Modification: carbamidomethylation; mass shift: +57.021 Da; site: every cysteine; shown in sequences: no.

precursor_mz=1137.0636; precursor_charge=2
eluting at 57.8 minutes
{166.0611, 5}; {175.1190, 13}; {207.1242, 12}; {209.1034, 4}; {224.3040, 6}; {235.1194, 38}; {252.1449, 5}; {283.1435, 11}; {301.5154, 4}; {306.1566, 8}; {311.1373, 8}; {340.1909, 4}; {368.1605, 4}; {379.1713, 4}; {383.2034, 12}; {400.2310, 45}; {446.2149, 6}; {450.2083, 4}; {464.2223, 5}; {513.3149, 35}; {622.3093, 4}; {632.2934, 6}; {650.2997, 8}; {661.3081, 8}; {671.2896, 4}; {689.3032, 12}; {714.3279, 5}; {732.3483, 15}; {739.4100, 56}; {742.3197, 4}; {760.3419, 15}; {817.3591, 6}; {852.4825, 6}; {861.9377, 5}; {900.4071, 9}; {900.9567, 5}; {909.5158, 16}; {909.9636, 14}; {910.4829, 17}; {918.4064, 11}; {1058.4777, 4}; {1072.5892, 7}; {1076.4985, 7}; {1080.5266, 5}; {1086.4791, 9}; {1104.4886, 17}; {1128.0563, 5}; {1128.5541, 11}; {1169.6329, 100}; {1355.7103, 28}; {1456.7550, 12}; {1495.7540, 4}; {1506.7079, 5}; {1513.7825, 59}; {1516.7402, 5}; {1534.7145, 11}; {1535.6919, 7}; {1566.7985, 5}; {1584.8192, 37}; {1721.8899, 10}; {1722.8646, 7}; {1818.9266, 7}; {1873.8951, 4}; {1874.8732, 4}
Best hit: FYGSPHAGTWPYGLPELPGAR (prob. 0.99)
Molecular formula: C108H149N27O28 | Monoisotopic mass: 2272.1065 Da | Precursor mass error: +2.7 ppm | Cleavages seen: 15 of 20 | Observed mass: 2272.113 Da
Ion assignments:
{166.0611, 5} ?; {175.1190, 13} y1; {207.1242, 12} PH-CO internal; {209.1034, 4} HA internal; {224.3040, 6} ?; {235.1194, 38} PH internal; {252.1449, 5} ?; {283.1435, 11} a2; {301.5154, 4} ?; {306.1566, 8} PHA internal; {311.1373, 8} b2; {340.1909, 4} ?; {368.1605, 4} b3; {379.1713, 4} GSPH internal; {383.2034, 12} y4-NH3; {400.2310, 45} y4; {446.2149, 6} ?; {450.2083, 4} ?; {464.2223, 5} PHAGT internal; {513.3149, 35} y5; {622.3093, 4} ?; {632.2934, 6} ?; {650.2997, 8} ?; {661.3081, 8} a6; {671.2896, 4} b6-H2O; {689.3032, 12} b6; {714.3279, 5} ?; {732.3483, 15} a7; {739.4100, 56} y7; {742.3197, 4} ?; {760.3419, 15} b7; {817.3591, 6} b8; {852.4825, 6} ?; {861.9377, 5} ?; {900.4071, 9} b9-H2O; {900.9567, 5} y17-H2O²⁺; {909.5158, 16} y9; {909.9636, 14} y17²⁺; {910.4829, 17} ?; {918.4064, 11} b9; {1058.4777, 4} ?; {1072.5892, 7} y10; {1076.4985, 7} a10; {1080.5266, 5} ?; {1086.4791, 9} b10-H2O; {1104.4886, 17} b10; {1128.0563, 5} precursor-H2O²⁺; {1128.5541, 11} precursor-NH3²⁺; {1169.6329, 100} y11; {1355.7103, 28} y12; {1456.7550, 12} y13; {1495.7540, 4} ?; {1506.7079, 5} a14; {1513.7825, 59} y14; {1516.7402, 5} ?; {1534.7145, 11} b14; {1535.6919, 7} ?; {1566.7985, 5} y15-H2O; {1584.8192, 37} y15; {1721.8899, 10} y16; {1722.8646, 7} ?; {1818.9266, 7} y17; {1873.8951, 4} b17; {1874.8732, 4} ?

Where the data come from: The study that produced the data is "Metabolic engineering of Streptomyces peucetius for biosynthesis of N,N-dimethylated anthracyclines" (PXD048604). The sample was sourced from Streptomyces peucetius subsp. caesius. Protein cleavage by trypsin. The mass spectrometer used was Q Exactive HF, with HCD as the fragmentation method.